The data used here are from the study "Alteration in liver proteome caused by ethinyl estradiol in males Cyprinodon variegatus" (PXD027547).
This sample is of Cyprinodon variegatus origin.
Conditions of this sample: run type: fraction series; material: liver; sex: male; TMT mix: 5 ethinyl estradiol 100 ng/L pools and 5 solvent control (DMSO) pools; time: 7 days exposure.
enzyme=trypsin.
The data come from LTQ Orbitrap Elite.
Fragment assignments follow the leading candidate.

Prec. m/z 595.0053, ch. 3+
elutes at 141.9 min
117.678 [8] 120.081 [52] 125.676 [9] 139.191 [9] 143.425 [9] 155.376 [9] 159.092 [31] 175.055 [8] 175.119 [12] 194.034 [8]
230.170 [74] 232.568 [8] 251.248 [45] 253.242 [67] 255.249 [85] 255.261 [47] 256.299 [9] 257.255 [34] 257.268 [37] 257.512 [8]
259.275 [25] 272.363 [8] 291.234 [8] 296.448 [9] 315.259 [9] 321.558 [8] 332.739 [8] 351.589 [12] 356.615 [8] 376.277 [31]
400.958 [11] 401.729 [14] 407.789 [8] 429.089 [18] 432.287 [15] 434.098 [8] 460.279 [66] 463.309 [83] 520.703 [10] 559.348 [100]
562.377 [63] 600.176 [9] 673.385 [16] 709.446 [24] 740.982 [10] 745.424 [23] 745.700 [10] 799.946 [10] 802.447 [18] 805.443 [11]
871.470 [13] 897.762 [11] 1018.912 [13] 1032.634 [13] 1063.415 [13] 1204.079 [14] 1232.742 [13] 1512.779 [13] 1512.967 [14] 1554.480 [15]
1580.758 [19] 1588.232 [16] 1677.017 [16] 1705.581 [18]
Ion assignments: {"y1": 376.277, "y2": 463.309, "y3": 562.377, "y4": 709.446, "b2": 460.279, "b3": 559.348, "b4": 745.424, "b5": 802.447, "b6-H2O": 871.470, "a2": 432.287, "F immonium": 120.081, "W immonium": 159.092, "cleaved tag": 230.170}
Best candidate: [TMT6plex]-MVVWGSNAFVSK[TMT6plex]
Conf.: 99%
Mass error: +2.1 ppm | Backbone bonds with an ion: 8 of 11 | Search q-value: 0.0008 | Protein match: Biphenyl hydrolase like (BPHL, A0A3Q2G0Q8) | Organism: Cyprinodon variegatus | Neutral mass: 1781.994 Da | Order not fixed by the main ion series: M1-V2, S6-A8